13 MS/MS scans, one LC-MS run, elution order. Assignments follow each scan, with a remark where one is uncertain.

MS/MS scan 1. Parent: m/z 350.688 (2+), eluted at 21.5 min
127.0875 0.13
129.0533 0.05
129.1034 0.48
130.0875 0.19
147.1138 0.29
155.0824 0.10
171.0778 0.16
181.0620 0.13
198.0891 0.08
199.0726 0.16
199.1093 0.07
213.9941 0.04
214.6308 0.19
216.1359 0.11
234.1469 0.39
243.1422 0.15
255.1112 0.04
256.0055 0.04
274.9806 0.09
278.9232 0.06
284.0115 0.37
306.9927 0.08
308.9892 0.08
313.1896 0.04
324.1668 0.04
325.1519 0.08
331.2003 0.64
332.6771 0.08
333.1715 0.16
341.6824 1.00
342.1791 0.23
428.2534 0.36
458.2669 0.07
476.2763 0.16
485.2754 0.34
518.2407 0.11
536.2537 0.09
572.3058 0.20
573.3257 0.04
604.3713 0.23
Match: QSGPPSK - near certain, 99%
Marked peaks: precursor-H2O++ (341.6824) | y3 (331.2003) | y1-H2O (129.1034) | y2 (234.1469) | y4 (428.2534) | y5 (485.2754) | y1 (147.1138) | y6 (572.3058) | y1-NH3 (130.0875) | y4++ (214.6308) | b2-NH3 (199.0726) | y5++ (243.1422) | int GP-CO (127.0875) | y2-H2O (216.1359) | int GP (155.0824) | b6-H2O (536.2537) | b2-H2O (198.0891) | y3-H2O (313.1896) | b3-H2O (255.1112)

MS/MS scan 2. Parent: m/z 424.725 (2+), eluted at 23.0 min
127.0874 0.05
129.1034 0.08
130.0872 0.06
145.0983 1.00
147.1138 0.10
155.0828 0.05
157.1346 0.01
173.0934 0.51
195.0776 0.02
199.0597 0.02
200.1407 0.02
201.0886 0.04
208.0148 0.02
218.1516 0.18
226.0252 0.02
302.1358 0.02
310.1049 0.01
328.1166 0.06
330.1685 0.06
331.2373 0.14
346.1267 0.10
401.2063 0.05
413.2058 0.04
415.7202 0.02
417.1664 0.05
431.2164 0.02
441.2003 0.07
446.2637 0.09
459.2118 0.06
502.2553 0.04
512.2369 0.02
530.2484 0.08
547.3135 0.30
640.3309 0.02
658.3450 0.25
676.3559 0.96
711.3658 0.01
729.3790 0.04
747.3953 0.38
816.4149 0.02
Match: TAETDLAK - near certain, 99%
Marked peaks: a2 (145.0983) | y6 (676.3559) | b2 (173.0934) | y7 (747.3953) | y5 (547.3135) | y6-H2O (658.3450) | y2 (218.1516) | y3 (331.2373) | int ETD (346.1267) | y1 (147.1138) | y4 (446.2637) | y1-H2O (129.1034) | y1-NH3 (130.0872) | y6-NH3++ (330.1685) | int ETDL (459.2118) | int ETD-H2O (328.1166) | int TDLA (401.2063) | int AETD (417.1664) | b2-H2O (155.0828) | int AE (201.0886) | y7-H2O (729.3790) | y2-H2O (200.1407) | b3 (302.1358) | precursor-H2O++ (415.7202)

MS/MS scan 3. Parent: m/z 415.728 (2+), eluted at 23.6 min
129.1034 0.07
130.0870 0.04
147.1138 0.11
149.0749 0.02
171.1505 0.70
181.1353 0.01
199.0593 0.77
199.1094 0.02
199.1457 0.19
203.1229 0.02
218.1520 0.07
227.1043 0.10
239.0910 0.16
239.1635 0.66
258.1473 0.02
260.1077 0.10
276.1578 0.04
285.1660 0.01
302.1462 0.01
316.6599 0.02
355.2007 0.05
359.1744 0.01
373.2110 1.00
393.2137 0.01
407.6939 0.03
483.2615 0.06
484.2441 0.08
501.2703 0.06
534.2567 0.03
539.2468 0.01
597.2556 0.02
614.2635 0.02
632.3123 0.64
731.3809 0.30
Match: VVMQPEK - near certain, 99%
Marked peaks: y3 (373.2110) | a2 (171.1505) | y5 (632.3123) | y6 (731.3809) | b2 (199.1457) | y1 (147.1138) | int PE (227.1043) | int MQ (260.1077) | y4-NH3 (484.2441) | y1-H2O (129.1034) | y4-H2O (483.2615) | y4 (501.2703) | y3-H2O (355.2007) | y1-NH3 (130.0870) | y2 (276.1578) | y5++ (316.6599) | y2-H2O (258.1473) | int PE-CO (199.1094) | b2-H2O (181.1353)

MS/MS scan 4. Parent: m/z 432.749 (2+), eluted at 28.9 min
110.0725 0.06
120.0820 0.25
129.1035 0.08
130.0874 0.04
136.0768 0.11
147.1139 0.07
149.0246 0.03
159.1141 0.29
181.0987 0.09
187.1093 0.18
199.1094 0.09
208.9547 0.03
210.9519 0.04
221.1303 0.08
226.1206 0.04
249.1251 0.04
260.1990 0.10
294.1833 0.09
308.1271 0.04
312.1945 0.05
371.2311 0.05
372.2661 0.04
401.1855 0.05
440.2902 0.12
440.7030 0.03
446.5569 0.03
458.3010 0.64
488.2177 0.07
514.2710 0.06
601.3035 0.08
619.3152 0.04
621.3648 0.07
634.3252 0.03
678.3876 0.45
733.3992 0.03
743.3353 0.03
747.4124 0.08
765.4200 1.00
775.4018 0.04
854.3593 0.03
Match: VSGYPTIK - toss-up, 50%; or VSGYPTLK - toss-up, 50%
Mass alone cannot separate the I and L versions.
Marked peaks, taking the likeliest candidate: y7 (765.4200) | y4 (458.3010) | y6 (678.3876) | a2 (159.1141) | b2 (187.1093) | y4-H2O (440.2902) | immonium Y (136.0768) | y2 (260.1990) | int PT-H2O (181.0987) | int PT (199.1094) | int PTI-H2O (294.1833) | y1-H2O (129.1035) | y7-H2O (747.4124) | y5 (621.3648) | y1 (147.1139) | int PTI (312.1945) | b3-H2O (226.1206) | int SGY (308.1271) | y1-NH3 (130.0874)

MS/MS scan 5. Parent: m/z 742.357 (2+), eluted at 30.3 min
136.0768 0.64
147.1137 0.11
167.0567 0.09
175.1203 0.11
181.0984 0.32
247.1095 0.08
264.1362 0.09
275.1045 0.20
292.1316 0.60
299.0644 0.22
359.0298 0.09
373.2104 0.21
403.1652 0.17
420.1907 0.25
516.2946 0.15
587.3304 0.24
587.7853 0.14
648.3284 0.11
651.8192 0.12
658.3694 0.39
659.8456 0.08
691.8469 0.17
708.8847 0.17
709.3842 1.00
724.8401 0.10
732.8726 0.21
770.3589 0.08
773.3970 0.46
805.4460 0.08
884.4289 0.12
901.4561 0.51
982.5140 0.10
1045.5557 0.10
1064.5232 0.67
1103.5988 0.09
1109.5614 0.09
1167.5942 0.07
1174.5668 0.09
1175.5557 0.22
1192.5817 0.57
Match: YQQYQDAANNLR - near certain, 99%
Marked peaks: y9 (1064.5232) | immonium Y (136.0768) | b2 (292.1316) | y10 (1192.5817) | y8 (901.4561) | y7 (773.3970) | y6 (658.3694) | b3 (420.1907) | y5 (587.3304) | y10-NH3 (1175.5557) | b2-NH3 (275.1045) | b3-NH3 (403.1652) | y4 (516.2946) | y10-H2O++ (587.7853) | y11-H2O++ (651.8192) | y8-NH3 (884.4289) | y1 (175.1203) | y10-H2O (1174.5668) | a2 (264.1362)

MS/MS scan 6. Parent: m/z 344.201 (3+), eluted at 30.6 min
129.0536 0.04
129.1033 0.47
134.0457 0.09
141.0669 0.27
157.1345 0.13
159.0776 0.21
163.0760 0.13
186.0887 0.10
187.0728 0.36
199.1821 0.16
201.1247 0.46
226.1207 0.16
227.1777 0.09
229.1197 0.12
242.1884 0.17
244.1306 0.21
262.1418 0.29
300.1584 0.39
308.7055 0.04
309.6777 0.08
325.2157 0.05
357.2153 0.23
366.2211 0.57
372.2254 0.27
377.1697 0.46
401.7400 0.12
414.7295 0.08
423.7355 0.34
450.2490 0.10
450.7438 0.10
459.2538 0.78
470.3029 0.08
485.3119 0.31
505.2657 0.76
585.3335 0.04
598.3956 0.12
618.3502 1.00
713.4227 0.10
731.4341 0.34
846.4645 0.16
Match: IAN[Deamidated]ILKDKD - near certain, 99%
Marked peaks: y5 (618.3502) | y8++ (459.2538) | y4 (505.2657) | y6++ (366.2211) | int N[Deamidated]I-CO (201.1247) | y3 (377.1697) | b3 (300.1584) | int AN[Deamidated] (187.0728) | y6 (731.4341) | y7++ (423.7355) | int LKDK (485.3119) | y2 (262.1418) | int KDK (372.2254) | y6-H2O++ (357.2153) | int AN[Deamidated]-CO (159.0776) | y2-H2O (244.1306) | int LK (242.1884) | y7 (846.4645) | int IL-CO (199.1821) | a2 (157.1345) | int N[Deamidated]I (229.1197) | y8-NH3++ (450.7438) | y8-H2O++ (450.2490) | y6-H2O (713.4227) | y1 (134.0457) | int IL (227.1777) | y5++ (309.6777) | y7-H2O++ (414.7295) | int N[Deamidated]ILK (470.3029)

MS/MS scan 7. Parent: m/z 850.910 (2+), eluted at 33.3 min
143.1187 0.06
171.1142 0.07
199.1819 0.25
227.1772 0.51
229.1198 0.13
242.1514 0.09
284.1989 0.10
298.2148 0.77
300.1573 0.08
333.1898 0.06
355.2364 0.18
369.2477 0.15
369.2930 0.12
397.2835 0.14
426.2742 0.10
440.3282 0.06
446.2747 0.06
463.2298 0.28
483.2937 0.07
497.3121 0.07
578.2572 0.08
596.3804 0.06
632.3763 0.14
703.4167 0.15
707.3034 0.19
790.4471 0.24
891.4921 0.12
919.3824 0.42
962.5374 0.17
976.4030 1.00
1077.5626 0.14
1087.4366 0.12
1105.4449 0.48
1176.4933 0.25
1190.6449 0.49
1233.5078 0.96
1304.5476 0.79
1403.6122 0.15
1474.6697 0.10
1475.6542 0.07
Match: LLAVAGAEGPDEDSSNR - very likely, 90%
Marked peaks: y9 (976.4030) | y12 (1233.5078) | y13 (1304.5476) | b3 (298.2148) | b2 (227.1772) | y10 (1105.4449) | y8 (919.3824) | y4 (463.2298) | a2 (199.1819) | y11 (1176.4933) | y6 (707.3034) | int LAVA (355.2364) | y14 (1403.6122) | b4 (397.2835) | y10-H2O (1087.4366) | int LAV (284.1989) | int AVA (242.1514) | y5 (578.2572) | int AV (171.1142) | b7 (596.3804) | int AV-CO (143.1187)

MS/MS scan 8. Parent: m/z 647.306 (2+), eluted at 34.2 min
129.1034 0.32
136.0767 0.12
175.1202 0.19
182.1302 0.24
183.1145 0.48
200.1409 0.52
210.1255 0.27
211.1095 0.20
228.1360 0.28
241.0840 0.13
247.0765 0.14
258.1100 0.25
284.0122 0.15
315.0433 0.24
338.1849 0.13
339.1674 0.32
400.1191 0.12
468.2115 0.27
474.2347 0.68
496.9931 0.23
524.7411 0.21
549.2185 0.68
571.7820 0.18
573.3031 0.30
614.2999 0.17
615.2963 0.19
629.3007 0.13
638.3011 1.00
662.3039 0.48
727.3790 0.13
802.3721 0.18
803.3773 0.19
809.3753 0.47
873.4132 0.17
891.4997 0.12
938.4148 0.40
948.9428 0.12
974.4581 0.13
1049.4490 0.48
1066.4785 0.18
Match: QVQEFLKDGDD - near certain, 99%
Marked peaks: precursor-H2O++ (638.3011) | y5 (549.2185) | a2 (200.1409) | y6 (662.3039) | y9-NH3 (1049.4490) | y7 (809.3753) | y8 (938.4148) | b3-NH3 (339.1674) | b2 (228.1360) | b4-NH3 (468.2115) | b2-H2O (210.1255) | int QE (258.1100) | y9-H2O++ (524.7411) | b2-NH3 (211.1095) | b10-H2O++ (571.7820) | y9 (1066.4785) | b5-H2O (614.2999) | b3-H2O (338.1849) | b6-H2O (727.3790)

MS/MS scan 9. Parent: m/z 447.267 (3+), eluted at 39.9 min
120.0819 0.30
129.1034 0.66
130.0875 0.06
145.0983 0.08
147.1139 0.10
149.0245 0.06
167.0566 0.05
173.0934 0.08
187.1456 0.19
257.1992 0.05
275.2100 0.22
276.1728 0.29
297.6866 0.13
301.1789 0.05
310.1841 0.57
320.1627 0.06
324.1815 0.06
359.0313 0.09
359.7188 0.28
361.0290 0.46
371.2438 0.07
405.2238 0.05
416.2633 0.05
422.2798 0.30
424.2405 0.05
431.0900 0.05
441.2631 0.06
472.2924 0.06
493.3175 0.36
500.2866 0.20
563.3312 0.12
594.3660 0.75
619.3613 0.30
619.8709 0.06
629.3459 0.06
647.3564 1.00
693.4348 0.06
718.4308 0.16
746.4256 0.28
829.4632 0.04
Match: TLREFVTAFKK - near certain, 99%
Marked peaks: b5 (647.3564) | y5 (594.3660) | y1-H2O (129.1034) | y4 (493.3175) | immonium F (120.0819) | a5 (619.3613) | y3 (422.2798) | int FK (276.1728) | b6 (746.4256) | y2 (275.2100) | b4 (500.2866) | a2 (187.1456) | a6 (718.4308) | y5++ (297.6866) | y9++ (563.3312) | y1 (147.1139) | int TA (173.0934) | int TA-CO (145.0983) | b3 (371.2438) | a4 (472.2924) | b5-H2O (629.3459) | b5++ (324.1815) | precursor-H2O+++ (441.2631) | y1-NH3 (130.0875) | y6 (693.4348) | y10++ (619.8709) | int TAF (320.1627) | y2-H2O (257.1992) | b7++ (424.2405) | b7-H2O (829.4632)

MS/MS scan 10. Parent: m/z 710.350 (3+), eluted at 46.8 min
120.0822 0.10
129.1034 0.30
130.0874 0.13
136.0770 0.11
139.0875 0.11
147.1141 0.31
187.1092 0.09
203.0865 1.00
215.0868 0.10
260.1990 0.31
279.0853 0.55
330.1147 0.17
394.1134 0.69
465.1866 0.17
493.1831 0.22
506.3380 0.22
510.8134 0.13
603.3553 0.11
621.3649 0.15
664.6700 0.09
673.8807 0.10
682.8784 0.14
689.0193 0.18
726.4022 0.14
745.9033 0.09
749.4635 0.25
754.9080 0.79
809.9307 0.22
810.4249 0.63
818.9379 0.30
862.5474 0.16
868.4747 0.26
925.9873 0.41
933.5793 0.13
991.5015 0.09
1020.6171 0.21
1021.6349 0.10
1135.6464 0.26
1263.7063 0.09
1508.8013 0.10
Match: M[Oxidation]MDVQGSTQDSAIKDFVLK - likely, 65%; or MM[Oxidation]DVQGSTQDSAIKDFVLK - long shot, 30%
The fragments leave the site open.
Marked peaks, taking the likeliest candidate: y14++ (754.9080) | b3 (394.1134) | y15-NH3++ (810.4249) | b2 (279.0853) | y17++ (925.9873) | y1 (147.1141) | y2 (260.1990) | y15++ (818.9379) | y1-H2O (129.1034) | y16++ (868.4747) | y10 (1135.6464) | y6 (749.4635) | y4 (506.3380) | y15-H2O++ (809.9307) | b4 (493.1831) | y9 (1020.6171) | precursor-CH4SO+++ (689.0193) | a4 (465.1866) | b3-CH4SO (330.1147) | y7 (862.5474) | y5 (621.3649) | y12++ (682.8784) | y13++ (726.4022) | y9++ (510.8134) | y8 (933.5793) | y1-NH3 (130.0874) | y5-H2O (603.3553) | y12-H2O++ (673.8807) | y14 (1508.8013) | immonium F (120.0822) | b2-CH4SO (215.0868) | y11 (1263.7063) | y18++ (991.5015) | y14-H2O++ (745.9033)

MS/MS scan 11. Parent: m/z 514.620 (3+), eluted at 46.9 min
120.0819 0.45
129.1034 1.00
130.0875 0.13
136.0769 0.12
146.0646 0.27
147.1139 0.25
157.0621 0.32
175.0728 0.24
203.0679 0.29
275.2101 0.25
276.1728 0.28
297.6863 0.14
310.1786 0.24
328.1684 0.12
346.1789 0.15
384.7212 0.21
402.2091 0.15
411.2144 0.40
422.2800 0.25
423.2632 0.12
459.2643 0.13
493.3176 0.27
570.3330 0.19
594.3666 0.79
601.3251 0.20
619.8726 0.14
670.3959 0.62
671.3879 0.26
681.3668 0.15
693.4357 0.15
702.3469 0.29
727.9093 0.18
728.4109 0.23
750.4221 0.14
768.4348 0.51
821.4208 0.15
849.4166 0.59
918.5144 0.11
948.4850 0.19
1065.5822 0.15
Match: SDTLREFVTAFKK - near certain, 99%
Marked peaks: y1-H2O (129.1034) | y5 (594.3666) | y11++ (670.3959) | b7 (849.4166) | immonium F (120.0819) | b2 (203.0679) | b6 (702.3469) | int FK (276.1728) | y4 (493.3176) | y2 (275.2101) | y3 (422.2800) | y1 (147.1139) | a2 (175.0728) | y12++ M+1 (728.4109) | b8 (948.4850) | y12++ (727.9093) | a7 (821.4208) | y6 (693.4357) | y10++ (619.8726) | y5++ (297.6863) | y1-NH3 (130.0875)

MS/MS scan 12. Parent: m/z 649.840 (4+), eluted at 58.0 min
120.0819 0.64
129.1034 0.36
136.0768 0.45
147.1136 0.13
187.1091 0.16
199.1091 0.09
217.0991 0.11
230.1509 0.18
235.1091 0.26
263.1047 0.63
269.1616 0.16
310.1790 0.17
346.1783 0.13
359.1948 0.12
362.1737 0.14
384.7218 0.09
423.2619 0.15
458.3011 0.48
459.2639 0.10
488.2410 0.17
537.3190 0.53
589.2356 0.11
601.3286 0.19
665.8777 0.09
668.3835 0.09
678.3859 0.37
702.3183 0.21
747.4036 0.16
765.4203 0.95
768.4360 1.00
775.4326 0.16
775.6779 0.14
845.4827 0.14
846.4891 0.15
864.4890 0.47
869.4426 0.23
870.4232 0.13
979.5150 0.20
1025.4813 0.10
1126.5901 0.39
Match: AKVDATAETDLAKRFDVSGYPTLK - very likely, 90%
Marked peaks: y7 (765.4203) | immonium F (120.0819) | int FD (263.1047) | y4 (458.3011) | y8 (864.4890) | immonium Y (136.0768) | y10 (1126.5901) | y6 (678.3859) | y1-H2O (129.1034) | int FD-CO (235.1091) | b9-H2O (869.4426) | y9 (979.5150) | int VS (187.1091) | y7-H2O (747.4036) | y8-H2O (846.4891) | int FDV (362.1737) | y1 (147.1136) | b9-NH3 (870.4232) | b4-NH3++ (199.1091)

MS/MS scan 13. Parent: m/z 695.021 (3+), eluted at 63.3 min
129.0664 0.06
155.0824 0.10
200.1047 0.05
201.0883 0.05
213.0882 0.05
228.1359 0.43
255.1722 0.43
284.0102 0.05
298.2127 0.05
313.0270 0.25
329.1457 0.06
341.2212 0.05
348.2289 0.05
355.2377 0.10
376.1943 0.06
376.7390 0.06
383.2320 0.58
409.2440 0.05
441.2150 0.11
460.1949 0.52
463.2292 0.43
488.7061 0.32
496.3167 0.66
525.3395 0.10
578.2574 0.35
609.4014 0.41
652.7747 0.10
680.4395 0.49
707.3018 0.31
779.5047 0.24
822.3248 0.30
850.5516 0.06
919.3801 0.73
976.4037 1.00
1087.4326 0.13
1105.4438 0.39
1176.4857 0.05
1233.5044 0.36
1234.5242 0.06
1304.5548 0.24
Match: [Acetyl]-LVQLLAVAGAEGPDEDSSNR - near certain, 99%
Marked peaks: y9 (976.4037) | y8 (919.3801) | b4 (496.3167) | b3 (383.2320) | y8++ (460.1949) | b6 (680.4395) | int VQ (228.1359) | b2 (255.1722) | y4 (463.2292) | b5 (609.4014) | y10 (1105.4438) | y12 (1233.5044) | y5 (578.2574) | y9++ (488.7061) | y6 (707.3018) | y7 (822.3248) | y13 (1304.5548) | b7 (779.5047) | y10-H2O (1087.4326) | int GP (155.0824) | y13++ (652.7747) | a3 (355.2377) | y3 (376.1943) | int AG (129.0664) | b8 (850.5516) | int AGAE (329.1457) | int PD (213.0882) | int LLA (298.2127) | y11 (1176.4857) | int AE (201.0883) | int VQL (341.2212) | int AGA (200.1047)

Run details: The origin of the sample is Homo sapiens. Acquired with HCD fragmentation.